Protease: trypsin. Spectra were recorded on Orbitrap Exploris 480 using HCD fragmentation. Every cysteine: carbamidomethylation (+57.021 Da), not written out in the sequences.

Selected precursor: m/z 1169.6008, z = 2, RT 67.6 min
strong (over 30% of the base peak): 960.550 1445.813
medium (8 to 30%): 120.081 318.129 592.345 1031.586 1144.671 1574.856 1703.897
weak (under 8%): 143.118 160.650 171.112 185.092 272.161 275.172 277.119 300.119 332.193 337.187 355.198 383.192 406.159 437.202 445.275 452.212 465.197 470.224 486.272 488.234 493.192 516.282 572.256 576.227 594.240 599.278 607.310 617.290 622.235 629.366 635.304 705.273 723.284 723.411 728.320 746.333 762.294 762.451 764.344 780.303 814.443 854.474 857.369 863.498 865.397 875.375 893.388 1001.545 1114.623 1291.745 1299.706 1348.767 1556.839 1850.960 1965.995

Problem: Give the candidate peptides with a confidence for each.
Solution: GITTDFEEPGFLAPTGLFLGGAK (0.99)

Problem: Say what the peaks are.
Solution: y3 (275.172), y4 (332.193), y5 (445.275), y6 (592.345), y8 (762.451), y9 (863.498), y10 (960.550), y11 (1031.586), y12 (1144.671), y13 (1291.745), y14 (1348.767), y15 (1445.813), y15^2 (723.411), y16 (1574.856), y17 (1703.897), y18 (1850.960), y19 (1965.995), b2 (171.112), b3 (272.161), b5 (488.234), b6 (635.304), b7 (764.344), b8 (893.388), y16-H2O (1556.839), b4-H2O (355.198), b5-H2O (470.224), b6-H2O (617.290), b7-H2O (746.333), b8-H2O (875.375), a2 (143.118), a6 (607.310), a8 (865.397), internal FE (277.119), internal TTD-H2O (300.119), internal TTD (318.129), internal FEE (406.159), internal TTDF (465.197), internal PGFLA (486.272), internal TDFE (493.192), internal PTGLF (516.282), internal PTGLFL (629.366), imm. F (120.081)

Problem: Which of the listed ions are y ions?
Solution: y3, y4, y5, y6, y8, y9, y10, y11, y12, y13, y14, y15, y16, y17, y18 and y19.

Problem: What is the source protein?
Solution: Profilin (HID58_073974, A0ABQ7YH67, Brassica napus), residues 186 to 208 (shared; other genes: 3).

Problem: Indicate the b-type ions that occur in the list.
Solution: b2, b3, b5, b6, b7 and b8.

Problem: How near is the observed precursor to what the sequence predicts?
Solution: Since the calculated m/z is 1169.6019, the error works out to -0.9 ppm.